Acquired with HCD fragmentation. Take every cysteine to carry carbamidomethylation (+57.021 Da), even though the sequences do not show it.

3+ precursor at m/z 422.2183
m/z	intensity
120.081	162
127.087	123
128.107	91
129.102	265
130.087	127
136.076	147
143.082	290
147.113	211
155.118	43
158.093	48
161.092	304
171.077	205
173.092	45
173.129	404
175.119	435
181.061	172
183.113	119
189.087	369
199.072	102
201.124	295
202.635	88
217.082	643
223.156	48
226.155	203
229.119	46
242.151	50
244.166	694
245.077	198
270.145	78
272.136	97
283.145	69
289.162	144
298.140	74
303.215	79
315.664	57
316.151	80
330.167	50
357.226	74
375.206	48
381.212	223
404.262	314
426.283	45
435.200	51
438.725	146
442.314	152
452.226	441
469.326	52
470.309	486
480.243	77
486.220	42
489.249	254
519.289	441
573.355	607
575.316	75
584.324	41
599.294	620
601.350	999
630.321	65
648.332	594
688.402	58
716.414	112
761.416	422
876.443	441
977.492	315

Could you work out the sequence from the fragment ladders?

The precursor's neutral mass is 1263.633 Da, given m/z 422.2183 and charge 3+.

y series read C-terminus first; origin at water plus a proton (19.018):
y1 175.119: +156.101 = R
y2 303.215: +128.096 = K
y3 404.262: +101.047 = T
y4 519.289: +115.027 = D
y5 648.332: +129.043 = E
y6 761.416: +113.084 = L/I
y7 876.443: +115.027 = D
y8 977.492: +101.049 = T
Between the last y ion and the whole peptide (MH+): 287.15 = a mass that would fit M + R

Partial sequence: [gap 287.15]TDLEDTKR. Leu and Ile weigh the same, so both are written L.

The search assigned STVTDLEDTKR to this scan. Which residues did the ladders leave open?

STV weighs 287.148, for the gap of 287.15.
The whole peptide comes to 1263.631 Da, against 1263.633 measured.

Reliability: 0.99
Peak annotations:
158.093,y1-NH3
161.092,a2
171.077,b2-H2O
173.129,internal TV-CO
175.119,y1
183.113,internal TV-H2O
189.087,b2
199.072,internal TD-H2O
201.124,internal TV
202.635,y3 2+
217.082,internal TD
229.119,internal DL
245.077,internal ED
270.145,b3-H2O
298.140,internal VTD-H2O
303.215,y2
315.664,y5-H2O 2+
316.151,internal VTD
330.167,internal TDL
381.212,y6 2+
404.262,y3
438.725,y7 2+
480.243,y8-H2O 2+
486.220,b5-H2O
489.249,y8 2+
519.289,y4
630.321,y5-H2O
648.332,y5
761.416,y6
876.443,y7
977.492,y8